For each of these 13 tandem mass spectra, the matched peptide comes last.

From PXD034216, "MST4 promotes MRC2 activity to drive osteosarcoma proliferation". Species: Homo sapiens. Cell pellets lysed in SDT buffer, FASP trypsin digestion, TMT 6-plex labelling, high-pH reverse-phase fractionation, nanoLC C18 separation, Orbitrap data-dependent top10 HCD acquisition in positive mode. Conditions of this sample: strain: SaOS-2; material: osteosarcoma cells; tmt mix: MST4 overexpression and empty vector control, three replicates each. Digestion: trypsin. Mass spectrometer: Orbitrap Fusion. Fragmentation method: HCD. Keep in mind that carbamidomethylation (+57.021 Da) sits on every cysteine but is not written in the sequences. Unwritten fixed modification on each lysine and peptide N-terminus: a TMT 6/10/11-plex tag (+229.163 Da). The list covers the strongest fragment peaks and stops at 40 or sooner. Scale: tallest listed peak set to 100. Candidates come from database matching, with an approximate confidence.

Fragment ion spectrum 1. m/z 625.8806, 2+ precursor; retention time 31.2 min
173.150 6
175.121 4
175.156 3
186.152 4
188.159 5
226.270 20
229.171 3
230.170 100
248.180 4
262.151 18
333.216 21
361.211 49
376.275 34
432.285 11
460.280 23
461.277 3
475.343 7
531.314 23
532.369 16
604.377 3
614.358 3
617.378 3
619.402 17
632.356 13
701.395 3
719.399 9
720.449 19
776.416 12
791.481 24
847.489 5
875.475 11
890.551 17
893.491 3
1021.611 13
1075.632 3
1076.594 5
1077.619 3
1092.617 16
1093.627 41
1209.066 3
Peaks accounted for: 376.28 -> y1, 475.34 -> y2, 532.37 -> y3, 619.40 -> y4, 720.45 -> y5, 791.48 -> y6, 890.55 -> y7, 361.21 -> b1, 460.28 -> b2, 531.31 -> b3, 632.36 -> b4, 719.40 -> b5, 776.42 -> b6, 875.48 -> b7, 614.36 -> b4-H2O, 701.40 -> b5-H2O, 333.22 -> a1, 432.29 -> a2, 847.49 -> a7, 617.38 -> prec-NH3(2+), 230.17 -> tag ion
Peptide matches:
1. MVATSGVK, firm

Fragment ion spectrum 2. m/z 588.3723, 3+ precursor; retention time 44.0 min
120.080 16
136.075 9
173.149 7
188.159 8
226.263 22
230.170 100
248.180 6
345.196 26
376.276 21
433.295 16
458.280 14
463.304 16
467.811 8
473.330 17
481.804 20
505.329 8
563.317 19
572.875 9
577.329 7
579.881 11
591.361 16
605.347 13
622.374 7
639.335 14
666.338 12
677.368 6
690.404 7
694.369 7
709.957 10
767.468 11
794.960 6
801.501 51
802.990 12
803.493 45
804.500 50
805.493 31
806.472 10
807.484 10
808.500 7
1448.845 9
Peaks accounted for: 376.28 -> y1, 463.30 -> y2, 591.36 -> y3, 801.50 -> y5, 579.88 -> y6(2+), 709.96 -> y8(2+), 345.20 -> b1, 458.28 -> b2, 605.35 -> b3, 481.80 -> b4(2+), 120.08 -> Imm-F, 230.17 -> tag ion
Peptide matches:
1. DLFKPIQSK, firm

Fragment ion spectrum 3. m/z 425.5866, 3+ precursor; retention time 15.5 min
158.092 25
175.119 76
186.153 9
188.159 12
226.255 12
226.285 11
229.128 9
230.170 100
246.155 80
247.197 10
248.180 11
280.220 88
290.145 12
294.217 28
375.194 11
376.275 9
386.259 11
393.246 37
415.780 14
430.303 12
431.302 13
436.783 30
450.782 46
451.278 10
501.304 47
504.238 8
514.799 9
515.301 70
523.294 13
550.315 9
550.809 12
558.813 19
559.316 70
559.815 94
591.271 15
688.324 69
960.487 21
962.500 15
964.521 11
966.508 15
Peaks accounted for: 175.12 -> y1, 246.16 -> y2, 375.19 -> y3, 504.24 -> y4, 591.27 -> y5, 688.32 -> y6, 294.22 -> b1(2+), 386.26 -> b3(2+), 450.78 -> b4(2+), 515.30 -> b5(2+), 158.09 -> y1-NH3, 229.13 -> y2-NH3, 230.17 -> tag ion
Peptide matches:
1. KPSEEAR, firm

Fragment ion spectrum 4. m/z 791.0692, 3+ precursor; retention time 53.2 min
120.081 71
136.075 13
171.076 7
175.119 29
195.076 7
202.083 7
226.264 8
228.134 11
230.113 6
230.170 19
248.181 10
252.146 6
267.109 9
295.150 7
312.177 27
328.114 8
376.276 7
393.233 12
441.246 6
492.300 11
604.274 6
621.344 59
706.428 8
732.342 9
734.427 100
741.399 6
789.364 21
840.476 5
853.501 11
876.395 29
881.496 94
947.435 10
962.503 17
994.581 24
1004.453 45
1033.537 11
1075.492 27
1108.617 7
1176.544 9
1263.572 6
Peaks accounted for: 175.12 -> y1, 312.18 -> y2, 732.34 -> y6, 789.36 -> y7, 876.40 -> y8, 947.44 -> y9, 1004.45 -> y10, 1075.49 -> y11, 1176.54 -> y12, 1263.57 -> y13, 393.23 -> b1, 492.30 -> b2, 621.34 -> b3, 734.43 -> b4, 881.50 -> b5, 994.58 -> b6, 1108.62 -> b7, 295.15 -> y2-NH3, 853.50 -> a5, 202.08 -> internal-NS, 228.13 -> internal-LN, 230.11 -> internal-TAG, 267.11 -> internal-EH, 120.08 -> Imm-F, 136.08 -> Imm-Y, 230.17 -> tag ion
Peptide matches:
1. YVELFLNSTAGASGGAYEHR, firm

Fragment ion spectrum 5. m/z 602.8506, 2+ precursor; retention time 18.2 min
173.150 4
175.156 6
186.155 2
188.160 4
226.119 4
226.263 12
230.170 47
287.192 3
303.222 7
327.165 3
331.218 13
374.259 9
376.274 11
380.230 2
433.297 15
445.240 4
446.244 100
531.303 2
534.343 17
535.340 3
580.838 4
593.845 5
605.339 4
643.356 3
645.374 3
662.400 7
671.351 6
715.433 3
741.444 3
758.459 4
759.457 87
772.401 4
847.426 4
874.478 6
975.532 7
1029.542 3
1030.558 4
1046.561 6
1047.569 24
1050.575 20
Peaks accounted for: 376.27 -> y1, 433.30 -> y2, 534.34 -> y3, 662.40 -> y4, 759.46 -> y5, 380.23 -> y5(2+), 874.48 -> y6, 331.22 -> b1, 446.24 -> b2, 671.35 -> b4, 772.40 -> b5, 645.37 -> y4-NH3, 741.44 -> y5-H2O, 303.22 -> a1, 643.36 -> a4, 593.85 -> prec-H2O(2+), 226.12 -> internal-PQ, 327.17 -> internal-PQT, 230.17 -> tag ion
Peptide matches:
1. TDPQTGK, firm

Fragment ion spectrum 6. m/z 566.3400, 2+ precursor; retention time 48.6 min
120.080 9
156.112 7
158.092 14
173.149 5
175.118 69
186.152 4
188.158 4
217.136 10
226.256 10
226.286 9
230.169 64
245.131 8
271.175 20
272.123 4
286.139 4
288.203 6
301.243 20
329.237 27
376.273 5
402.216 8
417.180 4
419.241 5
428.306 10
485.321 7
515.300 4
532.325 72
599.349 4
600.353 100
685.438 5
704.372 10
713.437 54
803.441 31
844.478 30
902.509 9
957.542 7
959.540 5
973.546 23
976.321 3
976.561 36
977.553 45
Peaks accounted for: 175.12 -> y1, 288.20 -> y2, 419.24 -> y3, 532.33 -> y4, 704.37 -> y6, 803.44 -> y7, 329.24 -> b1, 428.31 -> b2, 600.35 -> b4, 713.44 -> b5, 844.48 -> b6, 158.09 -> y1-NH3, 271.18 -> y2-NH3, 402.22 -> y3-NH3, 515.30 -> y4-NH3, 301.24 -> a1, 685.44 -> a5, 217.14 -> internal-LM-CO, 245.13 -> internal-LM, 272.12 -> internal-VGD, 286.14 -> internal-GDL, 417.18 -> internal-GDLM, 230.17 -> tag ion
Peptide matches:
1. VVGDLMLR, firm

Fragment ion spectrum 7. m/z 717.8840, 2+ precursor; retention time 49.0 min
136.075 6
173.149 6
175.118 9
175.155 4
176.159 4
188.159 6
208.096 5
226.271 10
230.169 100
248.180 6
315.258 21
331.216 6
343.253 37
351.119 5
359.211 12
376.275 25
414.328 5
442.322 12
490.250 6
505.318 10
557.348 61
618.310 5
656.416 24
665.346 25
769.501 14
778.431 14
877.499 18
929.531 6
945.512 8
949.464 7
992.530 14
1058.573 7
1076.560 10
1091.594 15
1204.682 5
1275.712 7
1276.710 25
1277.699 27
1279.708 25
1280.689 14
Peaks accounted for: 175.12 -> y1, 945.51 -> y8, 1076.56 -> y9, 359.21 -> b1, 490.25 -> b2, 949.46 -> b6, 331.22 -> a1, 230.17 -> tag ion
Peptide matches:
1. EMPFTNPLTR, good

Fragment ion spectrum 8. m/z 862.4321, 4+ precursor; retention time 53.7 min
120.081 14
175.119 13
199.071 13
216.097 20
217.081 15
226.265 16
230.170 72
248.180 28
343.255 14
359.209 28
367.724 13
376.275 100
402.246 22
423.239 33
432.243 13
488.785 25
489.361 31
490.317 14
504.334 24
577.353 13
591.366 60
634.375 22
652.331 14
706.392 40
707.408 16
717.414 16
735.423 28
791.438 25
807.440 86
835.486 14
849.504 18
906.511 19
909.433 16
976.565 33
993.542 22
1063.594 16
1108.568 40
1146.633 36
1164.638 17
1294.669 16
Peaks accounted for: 376.28 -> y1, 504.33 -> y2, 591.37 -> y3, 706.39 -> y4, 807.44 -> y5, 906.51 -> y6, 993.54 -> y7, 1108.57 -> y8, 1294.67 -> y10, 343.26 -> b1, 490.32 -> b2, 577.35 -> b3, 634.38 -> b4, 735.42 -> b5, 976.57 -> b7, 1063.59 -> b8, 1164.64 -> b9, 717.41 -> b5-H2O, 1146.63 -> b9-H2O, 199.07 -> internal-ES-H2O, 216.10 -> internal-SQ, 217.08 -> internal-ES, 120.08 -> Imm-F, 230.17 -> tag ion
Peptide matches:
1. LFSGTQISTIAESEDSQESVDSVTDSQK, firm

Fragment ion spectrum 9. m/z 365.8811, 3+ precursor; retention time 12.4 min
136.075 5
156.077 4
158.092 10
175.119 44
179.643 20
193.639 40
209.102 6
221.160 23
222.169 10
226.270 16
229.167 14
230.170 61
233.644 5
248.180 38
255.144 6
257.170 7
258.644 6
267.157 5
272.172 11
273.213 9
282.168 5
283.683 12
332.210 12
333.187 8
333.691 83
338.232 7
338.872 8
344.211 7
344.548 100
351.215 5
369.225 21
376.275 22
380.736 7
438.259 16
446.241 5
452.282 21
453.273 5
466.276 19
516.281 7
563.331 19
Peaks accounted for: 175.12 -> y1, 272.17 -> y2, 369.23 -> y3, 466.28 -> y4, 233.64 -> y4(2+), 563.33 -> y5, 282.17 -> y5(2+), 193.64 -> b1(2+), 267.16 -> b2(2+), 158.09 -> y1-NH3, 255.14 -> y2-NH3, 351.22 -> y3-H2O, 516.28 -> b2-NH3, 258.64 -> b2-NH3(2+), 344.55 -> prec-CH4SO(3+), 230.17 -> tag ion
Peptide matches:
1. RM[Oxidation]PPPPR, firm

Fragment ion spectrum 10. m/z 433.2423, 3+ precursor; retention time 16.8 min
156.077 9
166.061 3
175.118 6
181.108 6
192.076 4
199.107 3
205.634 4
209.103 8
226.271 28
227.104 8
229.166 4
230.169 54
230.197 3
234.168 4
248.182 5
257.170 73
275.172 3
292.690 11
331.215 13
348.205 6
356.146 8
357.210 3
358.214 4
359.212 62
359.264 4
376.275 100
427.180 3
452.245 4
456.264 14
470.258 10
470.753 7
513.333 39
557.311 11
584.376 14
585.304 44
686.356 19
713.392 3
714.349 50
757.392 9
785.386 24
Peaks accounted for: 376.28 -> y1, 513.33 -> y2, 257.17 -> y2(2+), 292.69 -> y3(2+), 357.21 -> y4(2+), 470.26 -> y6(2+), 359.21 -> b1, 456.26 -> b2, 585.30 -> b3, 714.35 -> b4, 785.39 -> b5, 348.21 -> y4-H2O(2+), 331.22 -> a1, 557.31 -> a3, 686.36 -> a4, 757.39 -> a5, 181.11 -> internal-AH-CO, 199.11 -> internal-PE-CO, 209.10 -> internal-AH, 227.10 -> internal-PE, 356.15 -> internal-PEE, 427.18 -> internal-PEEA, 230.17 -> tag ion
Peptide matches:
1. EPEEAHK, firm

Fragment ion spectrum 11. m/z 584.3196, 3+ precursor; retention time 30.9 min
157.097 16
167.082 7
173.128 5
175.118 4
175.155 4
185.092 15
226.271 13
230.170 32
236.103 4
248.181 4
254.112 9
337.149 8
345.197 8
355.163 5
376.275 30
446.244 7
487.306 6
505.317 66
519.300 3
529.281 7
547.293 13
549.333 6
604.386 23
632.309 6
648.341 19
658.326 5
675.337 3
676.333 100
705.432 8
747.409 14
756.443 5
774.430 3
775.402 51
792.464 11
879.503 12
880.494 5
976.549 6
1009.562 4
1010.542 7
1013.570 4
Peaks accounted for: 376.28 -> y1, 505.32 -> y2, 604.39 -> y3, 705.43 -> y4, 792.46 -> y5, 879.50 -> y6, 976.55 -> y7, 345.20 -> b1, 446.24 -> b2, 547.29 -> b3, 676.33 -> b4, 775.40 -> b5, 487.31 -> y2-H2O, 529.28 -> b3-H2O, 658.33 -> b4-H2O, 519.30 -> a3, 648.34 -> a4, 747.41 -> a5, 157.10 -> internal-PS-CO, 167.08 -> internal-PS-H2O, 185.09 -> internal-PS, 230.17 -> tag ion
Peptide matches:
1. DTTEVPSSTVEK, firm

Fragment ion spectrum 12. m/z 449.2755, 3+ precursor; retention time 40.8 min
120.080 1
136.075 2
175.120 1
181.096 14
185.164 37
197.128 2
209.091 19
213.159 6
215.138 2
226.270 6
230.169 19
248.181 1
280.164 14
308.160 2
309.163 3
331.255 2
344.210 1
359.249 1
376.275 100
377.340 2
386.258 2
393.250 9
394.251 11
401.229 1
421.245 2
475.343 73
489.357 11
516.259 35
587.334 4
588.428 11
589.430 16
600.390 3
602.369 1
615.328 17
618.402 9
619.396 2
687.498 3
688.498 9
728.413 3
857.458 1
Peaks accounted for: 376.28 -> y1, 489.36 -> y2, 618.40 -> y3, 344.21 -> b1, 401.23 -> b2, 516.26 -> b3, 615.33 -> b4, 728.41 -> b5, 857.46 -> b6, 359.25 -> y1-NH3, 600.39 -> y3-H2O, 587.33 -> a4, 230.17 -> tag ion
Peptide matches:
1. NGDVIELK, firm

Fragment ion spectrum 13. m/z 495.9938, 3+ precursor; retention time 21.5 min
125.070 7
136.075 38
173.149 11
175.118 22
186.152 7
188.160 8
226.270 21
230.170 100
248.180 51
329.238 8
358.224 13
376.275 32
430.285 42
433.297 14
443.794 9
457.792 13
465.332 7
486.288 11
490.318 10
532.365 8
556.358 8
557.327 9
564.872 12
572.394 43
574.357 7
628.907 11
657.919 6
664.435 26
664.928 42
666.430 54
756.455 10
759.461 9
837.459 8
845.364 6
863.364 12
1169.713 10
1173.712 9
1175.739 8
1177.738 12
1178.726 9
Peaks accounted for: 376.28 -> y1, 572.39 -> y3, 465.33 -> y4(2+), 564.87 -> y6(2+), 358.22 -> b1, 486.29 -> b2, 557.33 -> b3, 457.79 -> b4(2+), 556.36 -> y6-NH3(2+), 490.32 -> prec-NH3(3+), 230.17 -> tag ion
Peptide matches:
1. QQAKPVK, firm